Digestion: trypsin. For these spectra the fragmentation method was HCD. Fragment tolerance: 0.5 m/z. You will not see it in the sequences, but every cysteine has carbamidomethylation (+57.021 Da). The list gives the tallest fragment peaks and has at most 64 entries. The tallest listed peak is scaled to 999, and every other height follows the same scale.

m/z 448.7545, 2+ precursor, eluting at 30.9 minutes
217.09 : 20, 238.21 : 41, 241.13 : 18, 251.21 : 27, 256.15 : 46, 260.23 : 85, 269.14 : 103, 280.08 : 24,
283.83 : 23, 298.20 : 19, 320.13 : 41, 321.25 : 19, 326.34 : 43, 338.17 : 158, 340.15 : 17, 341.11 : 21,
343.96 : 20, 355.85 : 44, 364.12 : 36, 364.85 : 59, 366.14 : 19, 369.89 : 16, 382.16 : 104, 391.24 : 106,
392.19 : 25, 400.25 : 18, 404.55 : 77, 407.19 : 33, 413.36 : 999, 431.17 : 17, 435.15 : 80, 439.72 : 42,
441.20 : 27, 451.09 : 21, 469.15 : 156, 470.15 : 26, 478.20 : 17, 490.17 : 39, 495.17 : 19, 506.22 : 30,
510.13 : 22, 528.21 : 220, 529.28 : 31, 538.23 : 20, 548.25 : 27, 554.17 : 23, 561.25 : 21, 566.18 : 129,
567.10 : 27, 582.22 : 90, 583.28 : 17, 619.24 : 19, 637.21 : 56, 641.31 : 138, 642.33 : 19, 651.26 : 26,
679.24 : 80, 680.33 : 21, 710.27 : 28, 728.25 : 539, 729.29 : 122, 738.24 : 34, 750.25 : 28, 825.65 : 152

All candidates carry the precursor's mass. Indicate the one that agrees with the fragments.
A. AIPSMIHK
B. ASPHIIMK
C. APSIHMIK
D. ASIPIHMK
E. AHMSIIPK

C = APSIHMIK.

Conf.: near certain
Fragment annotation: 238.21 b3-H2O | 256.15 b3 | 260.23 y2 | 391.24 y3 | 392.19 y3 iso1 | 413.36 y7++ | 506.22 b5 | 528.21 y4 | 529.28 y4 iso1 | 637.21 b6 | 641.31 y5 | 642.33 y5 iso1 | 710.27 y6-H2O | 728.25 y6 | 729.29 y6 iso1 | 750.25 b7 | 825.65 y7